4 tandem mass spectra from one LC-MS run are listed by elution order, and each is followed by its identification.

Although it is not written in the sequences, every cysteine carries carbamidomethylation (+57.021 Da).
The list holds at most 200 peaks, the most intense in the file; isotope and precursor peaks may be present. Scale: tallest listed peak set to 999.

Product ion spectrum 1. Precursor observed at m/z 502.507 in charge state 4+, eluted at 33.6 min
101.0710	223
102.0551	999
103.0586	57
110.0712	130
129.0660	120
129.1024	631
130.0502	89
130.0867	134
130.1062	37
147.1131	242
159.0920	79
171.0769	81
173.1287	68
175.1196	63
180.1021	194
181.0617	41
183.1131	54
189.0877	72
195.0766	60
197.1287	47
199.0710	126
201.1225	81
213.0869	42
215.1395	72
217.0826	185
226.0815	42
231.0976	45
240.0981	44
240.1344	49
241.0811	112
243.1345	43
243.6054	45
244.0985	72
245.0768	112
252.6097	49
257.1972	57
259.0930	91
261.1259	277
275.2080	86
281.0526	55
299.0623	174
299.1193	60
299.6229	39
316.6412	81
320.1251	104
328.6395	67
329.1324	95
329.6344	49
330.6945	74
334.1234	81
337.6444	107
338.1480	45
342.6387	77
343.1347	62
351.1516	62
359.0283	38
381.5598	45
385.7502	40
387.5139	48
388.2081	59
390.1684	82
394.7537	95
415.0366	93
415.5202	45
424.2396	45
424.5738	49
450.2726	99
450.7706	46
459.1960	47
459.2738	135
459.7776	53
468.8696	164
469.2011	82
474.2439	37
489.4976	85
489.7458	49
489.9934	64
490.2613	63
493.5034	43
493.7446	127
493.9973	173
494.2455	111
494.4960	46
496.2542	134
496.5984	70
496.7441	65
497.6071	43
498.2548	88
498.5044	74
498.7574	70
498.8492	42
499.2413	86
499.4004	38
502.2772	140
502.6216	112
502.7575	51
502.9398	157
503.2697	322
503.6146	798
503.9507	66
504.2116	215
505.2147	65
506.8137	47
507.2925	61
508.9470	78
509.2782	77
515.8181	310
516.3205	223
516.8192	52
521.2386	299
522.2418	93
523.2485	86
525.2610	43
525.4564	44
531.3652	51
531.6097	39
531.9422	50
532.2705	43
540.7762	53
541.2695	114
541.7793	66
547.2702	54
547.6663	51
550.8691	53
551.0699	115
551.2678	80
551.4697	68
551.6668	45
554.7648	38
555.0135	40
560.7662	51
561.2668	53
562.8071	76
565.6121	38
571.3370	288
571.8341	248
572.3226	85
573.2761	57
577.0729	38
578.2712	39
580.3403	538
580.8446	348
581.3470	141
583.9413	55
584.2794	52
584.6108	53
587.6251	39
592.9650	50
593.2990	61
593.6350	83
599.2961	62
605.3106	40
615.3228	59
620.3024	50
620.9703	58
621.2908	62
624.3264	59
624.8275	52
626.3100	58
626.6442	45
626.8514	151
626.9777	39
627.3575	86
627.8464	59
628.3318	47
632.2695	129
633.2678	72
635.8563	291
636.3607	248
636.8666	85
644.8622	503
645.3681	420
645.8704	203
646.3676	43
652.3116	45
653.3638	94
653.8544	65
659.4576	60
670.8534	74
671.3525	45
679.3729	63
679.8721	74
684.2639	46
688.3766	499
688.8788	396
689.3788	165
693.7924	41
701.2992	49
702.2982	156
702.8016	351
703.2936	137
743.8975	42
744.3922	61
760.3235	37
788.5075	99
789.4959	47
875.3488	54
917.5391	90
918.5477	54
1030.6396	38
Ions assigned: y1 (147.1131), y2 (275.2080), y4 (531.3652), y5 (659.4576), y6 (788.5075), y6(2+) (394.7537), y7 (917.5391), y7(2+) (459.2738), y8 (1030.6396), y8(2+) (515.8181), y9(2+) (580.3403), y10(2+) (644.8622), y11(2+) (688.3766), b2 (261.1259), b3 (390.1684), b4 (504.2116), b5 (632.2695), b14(3+) (578.2712), b15(3+) (620.9703), y1-H2O (129.1024), y1-NH3 (130.0867), y2-H2O (257.1972), y6-H2O(2+) (385.7502), y7-H2O(2+) (450.2726), y8-H2O(2+) (506.8137), y9-H2O(2+) (571.3370), y10-H2O(2+) (635.8563), y11-H2O(2+) (679.3729), y11-NH3(2+) (679.8721), y12-NH3(2+) (743.8975), b2-CH4SO (197.1287), b6-H2O (701.2992), parent-NH3(4+) (498.2548), Q immonium (101.0710), E immonium (102.0551), E immonium 13C (103.0586), y1-H2O 13C (130.1062), y7-H2O(2+) 13C (450.7706), y7(2+) 13C (459.7776), parent-NH3(4+) 13C (498.5044), parent-NH3(4+) 13C2 (498.7574), b4 13C (505.2147), y8(2+) 13C (516.3205), y8(2+) 13C2 (516.8192), y9-H2O(2+) 13C (571.8341), y9(2+) 13C (580.8446), y9(2+) 13C2 (581.3470), b5 13C (633.2678), y10-H2O(2+) 13C (636.3607), y10-H2O(2+) 13C2 (636.8666), y10(2+) 13C (645.3681), y10(2+) 13C2 (645.8704), y10(2+) 13C3 (646.3676), y11(2+) 13C (688.8788), y11(2+) 13C2 (689.3788), y7 13C (918.5477)
Putative peptide: IM[Oxidation]ENQSEELEEKQKKK
Chance of being right: 99%
PTMs: oxidation on M2

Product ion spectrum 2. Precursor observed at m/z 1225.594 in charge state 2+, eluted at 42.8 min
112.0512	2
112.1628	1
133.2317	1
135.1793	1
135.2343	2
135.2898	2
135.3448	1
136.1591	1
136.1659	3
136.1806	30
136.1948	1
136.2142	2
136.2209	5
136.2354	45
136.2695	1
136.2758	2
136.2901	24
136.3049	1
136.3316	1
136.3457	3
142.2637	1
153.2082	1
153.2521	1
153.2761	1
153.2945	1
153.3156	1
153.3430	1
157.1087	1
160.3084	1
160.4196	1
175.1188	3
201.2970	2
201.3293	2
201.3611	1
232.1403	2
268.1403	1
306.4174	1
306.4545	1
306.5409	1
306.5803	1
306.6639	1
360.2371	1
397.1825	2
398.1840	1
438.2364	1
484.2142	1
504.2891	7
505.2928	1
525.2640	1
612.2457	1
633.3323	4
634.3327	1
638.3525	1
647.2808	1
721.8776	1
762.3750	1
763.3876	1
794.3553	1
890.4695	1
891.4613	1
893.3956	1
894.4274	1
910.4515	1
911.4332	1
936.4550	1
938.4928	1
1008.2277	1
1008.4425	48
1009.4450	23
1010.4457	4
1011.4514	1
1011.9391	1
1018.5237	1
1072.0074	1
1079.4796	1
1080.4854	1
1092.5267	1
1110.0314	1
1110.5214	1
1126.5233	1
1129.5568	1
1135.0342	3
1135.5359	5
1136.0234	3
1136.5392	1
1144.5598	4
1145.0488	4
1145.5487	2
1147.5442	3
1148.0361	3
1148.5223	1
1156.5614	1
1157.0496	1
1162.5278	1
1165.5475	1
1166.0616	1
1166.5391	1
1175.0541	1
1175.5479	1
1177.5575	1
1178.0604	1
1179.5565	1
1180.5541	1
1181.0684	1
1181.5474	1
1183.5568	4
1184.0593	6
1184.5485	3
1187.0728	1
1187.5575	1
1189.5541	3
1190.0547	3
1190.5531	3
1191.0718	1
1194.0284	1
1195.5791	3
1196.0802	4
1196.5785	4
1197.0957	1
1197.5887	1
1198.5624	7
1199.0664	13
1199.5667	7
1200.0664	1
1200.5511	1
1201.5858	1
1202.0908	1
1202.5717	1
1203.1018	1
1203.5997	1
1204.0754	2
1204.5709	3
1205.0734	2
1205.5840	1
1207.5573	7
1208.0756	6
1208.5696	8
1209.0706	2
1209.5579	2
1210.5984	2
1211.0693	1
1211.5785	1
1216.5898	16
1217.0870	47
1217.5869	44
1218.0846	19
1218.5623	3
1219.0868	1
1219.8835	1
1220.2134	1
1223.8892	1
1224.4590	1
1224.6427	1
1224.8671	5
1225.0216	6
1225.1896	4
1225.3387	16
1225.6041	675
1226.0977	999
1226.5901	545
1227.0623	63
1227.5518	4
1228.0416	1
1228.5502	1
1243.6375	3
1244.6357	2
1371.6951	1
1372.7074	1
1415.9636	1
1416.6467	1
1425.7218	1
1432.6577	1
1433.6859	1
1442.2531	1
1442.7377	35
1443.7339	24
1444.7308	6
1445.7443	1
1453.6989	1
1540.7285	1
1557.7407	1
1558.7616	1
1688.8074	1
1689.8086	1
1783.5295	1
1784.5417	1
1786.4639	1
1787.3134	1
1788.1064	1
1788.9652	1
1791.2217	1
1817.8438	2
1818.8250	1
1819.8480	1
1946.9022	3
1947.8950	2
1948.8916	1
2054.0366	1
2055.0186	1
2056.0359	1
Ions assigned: y1 (175.1188), y2 (232.1403), y3 (360.2371), y5 (504.2891), y6 (633.3323), y7 (762.3750), y8 (890.4695), y9 (1018.5237), y11 (1243.6375), y12 (1371.6951), y13 (1442.7377), y13(2+) (721.8776), b2 (268.1403), b3 (397.1825), b4 (484.2142), b5 (647.2808), b6 (794.3553), b8 (1008.4425), b9 (1079.4796), b12 (1432.6577), b14 (1688.8074), b15 (1817.8438), b16 (1946.9022), b19(2+) (1110.0314), y1-H2O (157.1087), y10-NH3 (1129.5568), y13-NH3 (1425.7218), y14-NH3 (1540.7285), parent-H2O(2+) (1216.5898), parent-NH3(2+) (1217.0870), b3 13C (398.1840), y5 13C (505.2928), y6 13C (634.3327), b8 13C (1009.4450), b8 13C2 (1010.4457), b8 13C3 (1011.4514), b9 13C (1080.4854), parent-NH3(2+) 13C (1217.5869), parent-NH3(2+) 13C2 (1218.0846), y11 13C (1244.6357), y12 13C (1372.7074), y13 13C (1443.7339), y13 13C2 (1444.7308), y13 13C3 (1445.7443), b14 13C (1689.8086), b16 13C (1947.8950), b16 13C2 (1948.8916)
Putative peptide: [Gln->pyro-Glu]-QRESYFVDAQPQQKEEGSKGR
Chance of being right: 99%
PTMs: cyclisation to pyroglutamate on the N-terminus

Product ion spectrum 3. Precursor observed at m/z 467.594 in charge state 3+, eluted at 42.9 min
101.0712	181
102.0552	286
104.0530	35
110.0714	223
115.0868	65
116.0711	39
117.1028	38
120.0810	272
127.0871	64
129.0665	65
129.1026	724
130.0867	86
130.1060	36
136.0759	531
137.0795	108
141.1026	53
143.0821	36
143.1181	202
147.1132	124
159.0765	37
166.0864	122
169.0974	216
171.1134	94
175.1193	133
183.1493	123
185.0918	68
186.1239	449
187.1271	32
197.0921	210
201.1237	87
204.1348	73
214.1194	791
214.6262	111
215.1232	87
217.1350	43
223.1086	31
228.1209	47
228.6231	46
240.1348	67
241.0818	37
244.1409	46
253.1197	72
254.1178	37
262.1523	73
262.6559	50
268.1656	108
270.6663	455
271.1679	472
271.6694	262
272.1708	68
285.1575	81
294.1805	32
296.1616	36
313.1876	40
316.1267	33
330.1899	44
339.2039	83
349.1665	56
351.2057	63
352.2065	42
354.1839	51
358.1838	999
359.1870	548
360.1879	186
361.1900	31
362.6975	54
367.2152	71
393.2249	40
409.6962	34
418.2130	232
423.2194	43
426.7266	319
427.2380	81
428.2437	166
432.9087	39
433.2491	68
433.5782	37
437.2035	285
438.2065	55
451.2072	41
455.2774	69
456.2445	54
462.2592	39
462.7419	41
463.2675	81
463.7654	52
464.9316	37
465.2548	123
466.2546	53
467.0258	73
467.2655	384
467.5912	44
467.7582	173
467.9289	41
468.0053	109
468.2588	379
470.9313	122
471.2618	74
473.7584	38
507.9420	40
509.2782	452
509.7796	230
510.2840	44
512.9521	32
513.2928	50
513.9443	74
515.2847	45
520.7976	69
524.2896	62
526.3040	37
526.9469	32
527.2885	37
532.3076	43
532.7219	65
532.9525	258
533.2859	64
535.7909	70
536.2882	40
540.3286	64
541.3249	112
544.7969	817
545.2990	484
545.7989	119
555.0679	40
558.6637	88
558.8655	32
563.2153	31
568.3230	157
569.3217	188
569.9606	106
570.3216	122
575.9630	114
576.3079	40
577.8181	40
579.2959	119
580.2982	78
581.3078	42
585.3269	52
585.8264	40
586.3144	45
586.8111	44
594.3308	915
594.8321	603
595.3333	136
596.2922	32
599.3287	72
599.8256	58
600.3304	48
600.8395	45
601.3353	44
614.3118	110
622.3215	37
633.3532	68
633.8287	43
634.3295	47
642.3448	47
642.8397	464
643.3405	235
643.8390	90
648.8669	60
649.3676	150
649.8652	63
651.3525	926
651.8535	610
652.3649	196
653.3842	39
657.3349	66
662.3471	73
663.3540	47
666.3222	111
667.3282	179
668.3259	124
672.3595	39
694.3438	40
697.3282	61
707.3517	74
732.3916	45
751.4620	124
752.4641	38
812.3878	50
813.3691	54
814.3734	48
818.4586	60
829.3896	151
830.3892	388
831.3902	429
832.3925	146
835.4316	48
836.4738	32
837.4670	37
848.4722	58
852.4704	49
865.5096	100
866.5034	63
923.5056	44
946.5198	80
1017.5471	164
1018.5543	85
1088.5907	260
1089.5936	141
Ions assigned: y1 (166.0864), y2 (253.1197), y4 (437.2035), y6 (662.3471), y7 (818.4586), y8 (946.5198), y8(2+) (473.7584), y9 (1017.5471), y9(2+) (509.2782), y10 (1088.5907), y10(2+) (544.7969), y11(2+) (594.3308), y12(2+) (651.3525), b2 (214.1194), b3 (313.1876), b8 (836.4738), y10-H2O(2+) (535.7909), y11-H2O(2+) (585.3269), y12-H2O(2+) (642.3448), y12-NH3(2+) (642.8397), b2-NH3 (197.0921), b3-NH3 (296.1616), a2 (186.1239), parent(3+) (467.5912), NVA internal (285.1575), Q immonium (101.0712), F immonium (120.0810), a2 13C (187.1271), b2 13C (215.1232), y4 13C (438.2065), parent(3+) 13C (467.9289), y9(2+) 13C (509.7796), y9(2+) 13C2 (510.2840), y10-H2O(2+) 13C (536.2882), y10(2+) 13C (545.2990), y10(2+) 13C2 (545.7989), y11-H2O(2+) 13C (585.8264), y11(2+) 13C (594.8321), y11(2+) 13C2 (595.3333), y12-NH3(2+) 13C (643.3405), y12-NH3(2+) 13C2 (643.8390), y12(2+) 13C (651.8535), y6 13C (663.3540), y9 13C (1018.5543), y10 13C (1089.5936)
Putative peptide: VNVAAQRPKPSSF
Chance of being right: 99%
PTMs: none
Probably co-isolated: SRNPIYSNNFGK, 3+, precursor 466.24. Ions: y1 (147.1132), y2 (204.1348), b2 (244.1409), y3 (351.2057), b3 (358.1838), b5 (568.3230), y6 (666.3222), y7 (829.3896)

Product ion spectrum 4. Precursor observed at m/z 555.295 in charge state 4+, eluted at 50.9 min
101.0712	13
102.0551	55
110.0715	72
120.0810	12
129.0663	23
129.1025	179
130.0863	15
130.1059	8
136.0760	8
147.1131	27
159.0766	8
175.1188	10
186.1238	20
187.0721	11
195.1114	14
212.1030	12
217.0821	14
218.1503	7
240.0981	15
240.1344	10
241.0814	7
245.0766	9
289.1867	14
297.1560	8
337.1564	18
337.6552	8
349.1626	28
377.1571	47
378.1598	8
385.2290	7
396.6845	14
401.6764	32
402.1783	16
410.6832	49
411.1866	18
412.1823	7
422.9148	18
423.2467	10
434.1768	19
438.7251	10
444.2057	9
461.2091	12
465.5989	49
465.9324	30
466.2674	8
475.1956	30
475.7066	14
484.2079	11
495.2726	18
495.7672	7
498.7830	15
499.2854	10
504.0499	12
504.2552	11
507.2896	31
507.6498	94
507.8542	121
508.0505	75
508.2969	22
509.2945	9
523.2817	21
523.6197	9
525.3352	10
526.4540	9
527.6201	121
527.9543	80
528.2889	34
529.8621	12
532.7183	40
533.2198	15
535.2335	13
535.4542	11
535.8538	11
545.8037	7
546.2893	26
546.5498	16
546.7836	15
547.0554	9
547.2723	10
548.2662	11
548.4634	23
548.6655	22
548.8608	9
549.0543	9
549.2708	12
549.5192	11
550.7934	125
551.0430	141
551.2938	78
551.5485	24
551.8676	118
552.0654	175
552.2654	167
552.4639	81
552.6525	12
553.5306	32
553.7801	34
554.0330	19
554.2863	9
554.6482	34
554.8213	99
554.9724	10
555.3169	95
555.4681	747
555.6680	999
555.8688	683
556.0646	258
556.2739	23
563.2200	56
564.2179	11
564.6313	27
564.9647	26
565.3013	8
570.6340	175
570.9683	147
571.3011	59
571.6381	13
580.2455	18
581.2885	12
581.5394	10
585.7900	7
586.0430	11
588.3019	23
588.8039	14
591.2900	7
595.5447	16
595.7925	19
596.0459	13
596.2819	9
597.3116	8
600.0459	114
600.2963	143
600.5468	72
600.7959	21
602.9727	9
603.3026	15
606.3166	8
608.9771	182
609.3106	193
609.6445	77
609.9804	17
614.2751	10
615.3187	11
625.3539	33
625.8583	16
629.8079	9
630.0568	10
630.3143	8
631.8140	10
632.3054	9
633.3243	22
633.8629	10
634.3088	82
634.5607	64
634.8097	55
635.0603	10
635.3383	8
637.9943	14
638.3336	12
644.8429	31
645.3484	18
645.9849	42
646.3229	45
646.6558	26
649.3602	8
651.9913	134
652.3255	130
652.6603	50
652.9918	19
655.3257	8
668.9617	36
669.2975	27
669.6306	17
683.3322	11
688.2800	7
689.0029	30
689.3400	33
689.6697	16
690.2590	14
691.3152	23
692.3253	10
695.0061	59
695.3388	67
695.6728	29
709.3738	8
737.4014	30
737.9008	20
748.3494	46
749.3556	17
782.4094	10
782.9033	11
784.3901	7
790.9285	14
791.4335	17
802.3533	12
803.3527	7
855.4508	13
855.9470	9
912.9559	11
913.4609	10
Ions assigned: y1 (147.1131), y2 (218.1503), y3 (289.1867), y6 (546.2893), y7 (633.3243), y8 (748.3494), y9(2+) (438.7251), y10(2+) (495.2726), y12(2+) (588.3019), y13(2+) (644.8429), y15(2+) (737.4014), y19(3+) (635.3383), b2 (187.0721), b12(2+) (615.3187), y1-H2O (129.1025), y1-NH3 (130.0863), b3-H2O (297.1560), b4-H2O (412.1823), b6-H2O (614.2751), b8-H2O (784.3901), b12-H2O(2+) (606.3166), a1 (102.0551), a2 (159.0766), parent-NH3(4+) (551.0430), y1-H2O 13C (130.1059), parent-NH3(4+) 13C (551.2938), parent-NH3(4+) 13C2 (551.5485), y12(2+) 13C (588.8039), y13(2+) 13C (645.3484), y15(2+) 13C (737.9008), y8 13C (749.3556)
Putative peptide: EGKDTTLGKLGELKDSAADAAK
Chance of being right: 90%
PTMs: none

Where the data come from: The sample: material: tempeh; extract: SDS lysate, S-Trap tryptic peptides. The digesting enzyme was trypsin. Tandem mass spectra were obtained on Orbitrap Exploris 480 by means of HCD fragmentation.